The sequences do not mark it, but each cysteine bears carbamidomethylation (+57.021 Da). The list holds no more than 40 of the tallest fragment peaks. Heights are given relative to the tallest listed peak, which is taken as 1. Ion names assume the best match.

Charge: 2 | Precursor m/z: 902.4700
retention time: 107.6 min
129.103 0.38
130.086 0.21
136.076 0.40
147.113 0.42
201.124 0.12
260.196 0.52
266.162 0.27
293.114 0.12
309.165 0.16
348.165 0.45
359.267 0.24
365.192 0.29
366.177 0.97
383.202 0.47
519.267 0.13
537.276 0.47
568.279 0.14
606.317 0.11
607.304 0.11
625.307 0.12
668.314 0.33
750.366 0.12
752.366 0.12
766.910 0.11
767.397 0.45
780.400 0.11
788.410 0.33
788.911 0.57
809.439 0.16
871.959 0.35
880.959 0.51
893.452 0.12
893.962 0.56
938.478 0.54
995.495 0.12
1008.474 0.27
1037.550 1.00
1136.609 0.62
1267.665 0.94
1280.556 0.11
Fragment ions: y1+ 147.113, y2+ 260.196, y3+ 359.267, y7+ 809.439, y8+ 938.478, y9+ 1037.550, y10+ 1136.609, y11+ 1267.665, y13++ 788.410, b3+ 366.177, b4+ 537.276, b5+ 668.314, b8+ 995.495, y1-H2O+ 129.103, y1-NH3+ 130.086, b3-H2O+ 348.165, b4-H2O+ 519.267, b6-NH3+ 750.366, b10-H2O++ 568.279, a2+ 201.124, prec-H2O++ 893.452, prec-NH3++ 893.962, internal YE 293.114, internal HK[Carbamyl] 309.165, immonium Y 136.076, y13++ M+1 788.911
Peptide: EVHK[Carbamyl]MVVESAYEVIK
Confidence in the match: fair
Competing matches: [Carbamyl]-EVHKMVVESAYEVIK (speculative)
From protein: L-lactate dehydrogenase B chain (LDHB, P07195)

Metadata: The sample under study is from Homo sapiens. Sample conditions: strain: LoVo. Peptides were generated by digestion with trypsin. The fragments were produced by HCD.